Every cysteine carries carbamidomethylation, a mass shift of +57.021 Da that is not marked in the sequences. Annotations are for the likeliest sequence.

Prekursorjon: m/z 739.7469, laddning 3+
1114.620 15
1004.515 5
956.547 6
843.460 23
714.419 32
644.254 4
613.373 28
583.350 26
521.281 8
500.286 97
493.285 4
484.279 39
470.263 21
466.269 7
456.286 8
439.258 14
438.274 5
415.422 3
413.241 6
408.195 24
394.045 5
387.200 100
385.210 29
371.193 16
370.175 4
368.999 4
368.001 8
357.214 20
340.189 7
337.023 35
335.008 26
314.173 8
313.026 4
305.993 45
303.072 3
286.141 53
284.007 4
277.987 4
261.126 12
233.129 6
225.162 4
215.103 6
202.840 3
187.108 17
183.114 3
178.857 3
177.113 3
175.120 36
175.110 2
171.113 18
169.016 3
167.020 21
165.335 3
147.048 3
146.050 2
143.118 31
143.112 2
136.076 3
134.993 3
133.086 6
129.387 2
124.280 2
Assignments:
y1+ 175.120
y3+ 387.200
y4+ 500.286
y5+ 613.373
y6+ 714.419
y8+ 956.547
y10+ 1114.620
b2+ 171.113
b3+ 286.141
b4+ 385.210
b5+ 484.279
b6+ 583.350
b8+ 843.460
y3-NH3+ 370.175
y8-NH3++ 470.263
b5-H2O+ 466.269
a2+ 143.118
a4+ 357.214
a5+ 456.286
DV-CO internal 187.108
DV internal 215.103
PY-CO internal 233.129
PY internal 261.126
DVV internal 314.173
PYF internal 408.195
DVVV internal 413.241
ILPD internal 439.258
PYFI internal 521.281
immonium Y 136.076
Top candidate: GIDVVVPYFISALETILPDR
How sure: 99%
Modifications: none; Calculated monoisotopic mass: 2216.2093 Da; Share of listed intensity explained: 74%; Protein: Ral GTPase-activating protein subunit beta (RALGAPB, Q86X10); Organism: Homo sapiens

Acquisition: Origin (species): Homo sapiens. The proteins were cleaved with trypsin. Fragmentation: HCD.